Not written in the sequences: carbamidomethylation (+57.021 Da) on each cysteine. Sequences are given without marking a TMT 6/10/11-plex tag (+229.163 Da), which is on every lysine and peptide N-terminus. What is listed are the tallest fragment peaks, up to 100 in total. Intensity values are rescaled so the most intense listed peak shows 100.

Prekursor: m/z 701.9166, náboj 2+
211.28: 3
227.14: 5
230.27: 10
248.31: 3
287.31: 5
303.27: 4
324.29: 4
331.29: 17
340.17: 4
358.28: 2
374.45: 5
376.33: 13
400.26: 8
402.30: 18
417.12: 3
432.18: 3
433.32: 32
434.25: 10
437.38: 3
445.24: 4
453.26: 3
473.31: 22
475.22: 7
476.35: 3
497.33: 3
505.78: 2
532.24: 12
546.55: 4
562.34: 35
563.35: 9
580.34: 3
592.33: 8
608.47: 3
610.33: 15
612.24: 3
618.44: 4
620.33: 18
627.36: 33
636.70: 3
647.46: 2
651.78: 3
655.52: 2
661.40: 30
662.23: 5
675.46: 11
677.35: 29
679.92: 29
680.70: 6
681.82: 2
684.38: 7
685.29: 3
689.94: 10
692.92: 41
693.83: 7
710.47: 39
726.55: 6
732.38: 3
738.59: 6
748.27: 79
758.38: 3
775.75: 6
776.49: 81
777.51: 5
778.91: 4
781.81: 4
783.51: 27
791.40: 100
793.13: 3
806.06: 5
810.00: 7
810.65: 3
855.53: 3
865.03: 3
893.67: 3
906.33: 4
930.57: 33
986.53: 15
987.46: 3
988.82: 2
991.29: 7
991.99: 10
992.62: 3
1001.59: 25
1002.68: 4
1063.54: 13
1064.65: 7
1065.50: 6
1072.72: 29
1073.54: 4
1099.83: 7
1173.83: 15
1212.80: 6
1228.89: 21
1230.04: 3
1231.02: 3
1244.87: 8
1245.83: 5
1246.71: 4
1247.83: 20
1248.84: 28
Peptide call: TAAFGVPIIER 99%
Modified residues: only the fixed ones | Formula: C62[13C]4H108N15[15N]O17 | Calculated monoisotopic mass: 1401.8183 Da | Error: +0.3 ppm | Cleavages seen: 8 of 10 | Protein: DEAD-box ATP-dependent RNA helicase 28 (PAPYR_582, A0ABQ8UTZ3) | Taxon: Paratrimastix pyriformis | Observed mass: 1401.819 Da
Peak annotations: 303.27 -> a1 | 331.29 -> b1 | 400.26 -> y3-NH3 | 402.30 -> b2 | 445.24 -> a3 | 473.31 -> b3 | 592.33 -> a4 | 610.33 -> y5-NH3 | 620.33 -> b4 | 627.36 -> y5 | 677.35 -> b5 | 692.92 -> p-H2O++ | 726.55 -> y6 | 758.38 -> b6-H2O | 776.49 -> b6 | 777.51 -> b6 13C | 783.51 -> y7 | 855.53 -> b7-H2O | 930.57 -> y8 | 986.53 -> b8 | 987.46 -> b8 13C | 1001.59 -> y9 | 1002.68 -> y9 13C | 1072.72 -> y10 | 1073.54 -> y10 13C | 1099.83 -> b9

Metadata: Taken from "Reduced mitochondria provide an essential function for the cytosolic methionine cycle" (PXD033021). Organism: Paratrimastix pyriformis. Conditions of this sample: material: cells; tmt channels: differential centrifugation subcellular fractions (LOPIT). The protease used was trypsin. Acquisition: CID on Orbitrap Fusion. MS2 resolution: low (0.5 m/z tolerance).